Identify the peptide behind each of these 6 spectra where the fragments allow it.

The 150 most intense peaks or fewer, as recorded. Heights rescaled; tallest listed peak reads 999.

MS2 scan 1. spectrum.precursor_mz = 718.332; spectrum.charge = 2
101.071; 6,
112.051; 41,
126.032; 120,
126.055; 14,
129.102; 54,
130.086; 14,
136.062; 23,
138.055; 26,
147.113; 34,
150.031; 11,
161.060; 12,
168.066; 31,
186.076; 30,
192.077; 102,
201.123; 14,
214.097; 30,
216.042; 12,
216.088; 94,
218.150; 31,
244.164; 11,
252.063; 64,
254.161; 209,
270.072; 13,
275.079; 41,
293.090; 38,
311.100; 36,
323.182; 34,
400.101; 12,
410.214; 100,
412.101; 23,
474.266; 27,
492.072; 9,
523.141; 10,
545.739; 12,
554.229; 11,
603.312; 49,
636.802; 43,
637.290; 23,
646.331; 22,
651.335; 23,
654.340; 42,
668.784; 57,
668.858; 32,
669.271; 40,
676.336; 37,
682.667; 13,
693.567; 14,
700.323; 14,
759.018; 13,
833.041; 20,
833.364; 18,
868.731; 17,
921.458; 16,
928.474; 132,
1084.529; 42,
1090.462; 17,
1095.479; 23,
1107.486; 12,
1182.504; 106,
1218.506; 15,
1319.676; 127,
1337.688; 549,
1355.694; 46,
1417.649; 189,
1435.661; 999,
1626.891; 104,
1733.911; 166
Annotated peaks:
mz,ion
147.113,y1 +K
218.150,y2 +A
474.266,y5 +GAQ
603.312,y6 +E
928.474,y9 +PLD
1095.479,y10 +S[+79.9663]
1182.504,y11 +S
254.161,b2 +RP
833.364,b7
1090.462,b10 +EGA
545.739,b10++
1218.506,b11 +Q
129.102,y1-H2O
130.086,y1-NH3
201.123,y2-NH3
1084.529,y11-H3PO4
323.182,b3-H2O
410.214,b4-H3PO4
700.323,b6-H2O
921.458,b9-H3PO4
1435.661,precursor
101.071,Q immonium
Rank 1: RPSS[+79.9663]PLDEGAQAK (fairly confident, 90%) / RPS[+79.9663]SPLDEGAQAK (doubtful, 5%)
The peaks do not settle the modification site.
Bonds covered: 8 of 12

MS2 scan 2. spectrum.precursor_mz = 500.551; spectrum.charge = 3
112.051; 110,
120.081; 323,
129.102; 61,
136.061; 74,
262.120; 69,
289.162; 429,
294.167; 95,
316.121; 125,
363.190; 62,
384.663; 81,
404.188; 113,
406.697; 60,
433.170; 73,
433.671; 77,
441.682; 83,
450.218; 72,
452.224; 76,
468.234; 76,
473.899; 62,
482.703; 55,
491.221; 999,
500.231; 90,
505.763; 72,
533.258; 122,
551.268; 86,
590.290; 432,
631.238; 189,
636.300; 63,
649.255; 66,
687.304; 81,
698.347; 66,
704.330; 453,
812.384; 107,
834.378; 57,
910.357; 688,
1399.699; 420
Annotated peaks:
mz,ion
289.162,y2 +NR
404.188,y3 +D
491.221,y4 +S
590.290,y5 +V
704.330,y6 +N
294.167,b2 +RH
910.357,b7
687.304,y6-NH3
834.378,y7-NH3
363.190,b3-H3PO4
450.218,b4-H3PO4
551.268,b5-H3PO4
631.238,b5-H2O
316.121,b5-H2O++
812.384,b7-H3PO4
406.697,b7-H3PO4++
433.170,a3
262.120,int FN
120.081,F immonium
Rank 1: RHS[+79.9663]STFNVSDNR (leaning, 80%) / RHSS[+79.9663]TFNVSDNR (doubtful, 15%)
The peaks do not settle the modification site.

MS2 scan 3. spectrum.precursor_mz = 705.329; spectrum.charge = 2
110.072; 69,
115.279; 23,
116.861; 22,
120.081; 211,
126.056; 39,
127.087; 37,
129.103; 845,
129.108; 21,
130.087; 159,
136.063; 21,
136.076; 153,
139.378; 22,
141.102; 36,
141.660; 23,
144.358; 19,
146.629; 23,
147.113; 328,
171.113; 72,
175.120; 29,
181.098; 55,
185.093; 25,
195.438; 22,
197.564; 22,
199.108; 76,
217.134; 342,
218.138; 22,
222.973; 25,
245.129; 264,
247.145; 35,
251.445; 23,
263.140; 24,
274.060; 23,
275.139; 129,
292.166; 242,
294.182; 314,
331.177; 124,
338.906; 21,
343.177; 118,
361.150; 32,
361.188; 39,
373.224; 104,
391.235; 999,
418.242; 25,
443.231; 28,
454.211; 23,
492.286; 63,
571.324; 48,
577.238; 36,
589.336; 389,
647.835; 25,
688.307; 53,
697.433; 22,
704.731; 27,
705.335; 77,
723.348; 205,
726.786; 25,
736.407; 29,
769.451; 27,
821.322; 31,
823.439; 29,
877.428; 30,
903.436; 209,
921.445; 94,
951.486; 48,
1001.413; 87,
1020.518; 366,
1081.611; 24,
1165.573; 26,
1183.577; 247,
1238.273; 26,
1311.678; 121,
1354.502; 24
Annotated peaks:
mz,ion
147.113,y1 +K
294.182,y2 +F
391.235,y3 +P
492.286,y4 +T
589.336,y5 +P
736.407,y6 +F
823.439,y7 +S
951.486,y8 +Q
292.166,b2 +KY
821.322,b6
129.103,y1-H2O
130.087,y1-NH3
373.224,y3-H2O
571.324,y5-H2O
1020.518,y9-H3PO4
1183.577,y10-H3PO4
275.139,b2-NH3
361.188,b3-H3PO4
723.348,b6-H3PO4
921.445,b8-H3PO4
1001.413,b8-H2O
1165.573,b10-H3PO4
705.335,precursor++
171.113,int PT-CO
181.098,int PT-H2O
199.108,int PT
217.134,int FP-CO
245.129,int FP
443.231,int FPTP
120.081,F immonium
136.076,Y immonium
218.138,int FP-CO M+1
Rank 1: KYS[+79.9663]QSFPTPFK (confident, 99%)
Bonds covered: 9 of 10

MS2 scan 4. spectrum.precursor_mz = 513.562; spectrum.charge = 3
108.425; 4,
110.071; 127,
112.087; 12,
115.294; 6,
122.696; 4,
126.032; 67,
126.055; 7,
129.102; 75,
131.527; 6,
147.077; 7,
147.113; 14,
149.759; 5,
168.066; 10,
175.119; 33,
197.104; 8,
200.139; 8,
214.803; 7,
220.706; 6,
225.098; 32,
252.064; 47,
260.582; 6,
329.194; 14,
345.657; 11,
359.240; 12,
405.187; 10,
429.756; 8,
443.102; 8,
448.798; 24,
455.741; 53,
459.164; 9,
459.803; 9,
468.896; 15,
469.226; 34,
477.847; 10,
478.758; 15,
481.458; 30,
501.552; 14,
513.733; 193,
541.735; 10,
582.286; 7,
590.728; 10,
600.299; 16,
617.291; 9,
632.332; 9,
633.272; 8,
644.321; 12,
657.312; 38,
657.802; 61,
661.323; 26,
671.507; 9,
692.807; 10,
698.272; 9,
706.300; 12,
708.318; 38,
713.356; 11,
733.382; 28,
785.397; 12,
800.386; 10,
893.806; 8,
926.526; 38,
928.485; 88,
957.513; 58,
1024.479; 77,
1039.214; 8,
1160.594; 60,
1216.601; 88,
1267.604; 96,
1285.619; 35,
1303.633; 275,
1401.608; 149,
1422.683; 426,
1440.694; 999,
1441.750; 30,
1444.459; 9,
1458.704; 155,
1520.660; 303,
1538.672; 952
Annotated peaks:
mz,ion
175.119,y1 +R
359.240,y3 +IA
632.332,y6 +GSE
733.382,y7 +T
1401.608,y13
225.098,b2 +HS
590.728,b11++
1216.601,y12-H3PO4
1303.633,y13-H3PO4
708.318,b7-H3PO4
405.187,b8-H3PO4++
541.735,b11-H3PO4++
197.104,a2
1538.672,precursor
110.071,H immonium
112.087,R-NH3 immonium
Rank 1: HSS[+79.9663]NRGSTGSEIAR (tentative, 45%) / HSSNRGS[+79.9663]TGSEIAR (tentative, 45%) / none of these (doubtful, 10%)
The peaks do not settle the modification site.

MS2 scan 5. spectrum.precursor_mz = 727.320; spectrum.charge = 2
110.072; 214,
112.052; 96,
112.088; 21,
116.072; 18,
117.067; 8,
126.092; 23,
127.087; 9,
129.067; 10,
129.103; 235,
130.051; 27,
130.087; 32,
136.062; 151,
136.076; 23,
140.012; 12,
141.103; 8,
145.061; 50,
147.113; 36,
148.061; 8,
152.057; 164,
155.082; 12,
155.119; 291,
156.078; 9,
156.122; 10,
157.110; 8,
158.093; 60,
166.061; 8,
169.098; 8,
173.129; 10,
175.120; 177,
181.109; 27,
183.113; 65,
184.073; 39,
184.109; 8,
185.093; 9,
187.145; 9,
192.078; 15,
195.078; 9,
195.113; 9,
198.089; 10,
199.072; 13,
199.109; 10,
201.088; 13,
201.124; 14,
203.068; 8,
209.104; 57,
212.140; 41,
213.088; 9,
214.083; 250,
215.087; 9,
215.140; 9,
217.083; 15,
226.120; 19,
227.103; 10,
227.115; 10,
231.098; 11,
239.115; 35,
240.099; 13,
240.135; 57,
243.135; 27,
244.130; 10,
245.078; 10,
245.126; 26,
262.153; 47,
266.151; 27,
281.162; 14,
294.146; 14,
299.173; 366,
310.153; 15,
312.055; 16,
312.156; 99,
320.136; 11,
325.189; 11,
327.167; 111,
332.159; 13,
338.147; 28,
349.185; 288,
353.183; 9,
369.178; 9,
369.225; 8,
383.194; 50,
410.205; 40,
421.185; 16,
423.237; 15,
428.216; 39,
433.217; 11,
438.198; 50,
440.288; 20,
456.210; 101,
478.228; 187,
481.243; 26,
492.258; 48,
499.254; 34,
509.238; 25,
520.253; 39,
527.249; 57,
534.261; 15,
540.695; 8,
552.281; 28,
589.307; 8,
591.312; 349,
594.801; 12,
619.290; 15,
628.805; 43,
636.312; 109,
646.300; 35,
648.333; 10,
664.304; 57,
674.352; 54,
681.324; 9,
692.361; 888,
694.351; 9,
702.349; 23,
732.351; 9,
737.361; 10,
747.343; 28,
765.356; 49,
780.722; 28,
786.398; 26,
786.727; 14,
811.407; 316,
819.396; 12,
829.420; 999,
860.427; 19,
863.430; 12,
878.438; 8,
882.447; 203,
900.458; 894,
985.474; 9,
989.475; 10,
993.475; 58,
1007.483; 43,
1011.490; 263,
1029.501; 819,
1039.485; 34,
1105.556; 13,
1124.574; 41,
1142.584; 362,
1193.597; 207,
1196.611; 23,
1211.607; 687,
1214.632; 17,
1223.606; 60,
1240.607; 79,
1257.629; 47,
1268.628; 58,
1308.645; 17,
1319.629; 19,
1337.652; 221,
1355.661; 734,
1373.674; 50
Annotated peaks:
mz,ion
175.120,y1 +R
262.153,y2 +S
349.185,y3 +S
478.228,y4 +E
591.312,y5 +L
692.361,y6 +T
829.420,y7 +H
900.458,y8 +A
1029.501,y9 +E
1142.584,y10 +I
145.061,b2 +SG
157.110,y1-H2O
158.093,y1-NH3
245.126,y2-NH3
332.159,y3-NH3
674.352,y6-H2O
811.407,y7-H2O
882.447,y8-H2O
1011.490,y9-H2O
1124.574,y10-H2O
1211.607,y11-H3PO4
1268.628,y12-H3PO4
214.083,b3-H3PO4
327.167,b4-H3PO4
456.210,b5-H3PO4
527.249,b6-H3PO4
664.304,b7-H3PO4
765.356,b8-H3PO4
878.438,b9-H3PO4
1007.483,b10-H3PO4
117.067,a2
181.109,int AH-CO
187.145,int TL-CO
199.072,int ES-H2O
201.088,int EA
209.104,int AH
215.140,int TL
217.083,int ES
239.115,int HT
243.135,int IE
310.153,int AHT
320.136,int EAH-H2O
338.147,int EAH
423.237,int AHTL
481.243,int HTLE
110.072,H immonium
112.088,R-NH3 immonium
215.087,b3-H3PO4 M+1
Rank 1: SGS[+79.9663]IEAHTLESSR (fairly confident, 95%)
Bonds covered: 11 of 12

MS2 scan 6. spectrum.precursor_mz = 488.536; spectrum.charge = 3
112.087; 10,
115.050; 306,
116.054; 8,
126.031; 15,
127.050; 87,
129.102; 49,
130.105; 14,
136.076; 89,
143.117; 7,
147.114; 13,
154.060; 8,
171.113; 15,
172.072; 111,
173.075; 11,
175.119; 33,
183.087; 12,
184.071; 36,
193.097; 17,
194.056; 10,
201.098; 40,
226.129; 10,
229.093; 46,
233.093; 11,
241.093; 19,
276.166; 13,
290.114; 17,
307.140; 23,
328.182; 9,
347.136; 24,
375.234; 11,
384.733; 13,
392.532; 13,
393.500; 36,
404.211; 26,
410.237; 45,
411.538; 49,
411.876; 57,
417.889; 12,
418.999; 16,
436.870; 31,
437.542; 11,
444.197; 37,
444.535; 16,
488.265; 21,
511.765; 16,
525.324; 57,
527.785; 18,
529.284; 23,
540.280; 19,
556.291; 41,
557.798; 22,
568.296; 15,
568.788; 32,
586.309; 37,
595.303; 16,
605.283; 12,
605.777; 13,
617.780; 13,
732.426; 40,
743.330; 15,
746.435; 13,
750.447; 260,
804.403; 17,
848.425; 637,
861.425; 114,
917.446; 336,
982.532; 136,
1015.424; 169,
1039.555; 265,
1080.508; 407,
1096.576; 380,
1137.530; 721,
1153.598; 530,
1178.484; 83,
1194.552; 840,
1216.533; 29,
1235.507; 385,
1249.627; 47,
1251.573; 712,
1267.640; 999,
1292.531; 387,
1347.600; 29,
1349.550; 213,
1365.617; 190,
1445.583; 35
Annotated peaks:
mz,ion
175.119,y1 +R
848.425,y6
1015.424,y7 +S[+79.9663]
1178.484,y8 +Y
1235.507,y9 +G
1292.531,y10 +G
1349.550,y11 +G
115.050,b2 +GG
172.072,b3 +G
229.093,b4 +G
750.447,y6-H3PO4
917.446,y7-H3PO4
1080.508,y8-H3PO4
1137.530,y9-H3PO4
1194.552,y10-H3PO4
1251.573,y11-H3PO4
154.060,b3-H2O
201.098,a4
112.087,R-NH3 immonium
136.076,Y immonium
116.054,b2 M+1
173.075,b3 M+1
Rank 1: GGGGGYS[+79.9663]PPRRS[+79.9663]R (confident, 98%)
Bonds covered: 7 of 12

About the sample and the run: Sample: Exaiptasia diaphana. Enzyme: trypsin. Processing: isotope clusters collapsed and converted to charge 1; other peaks left as measured.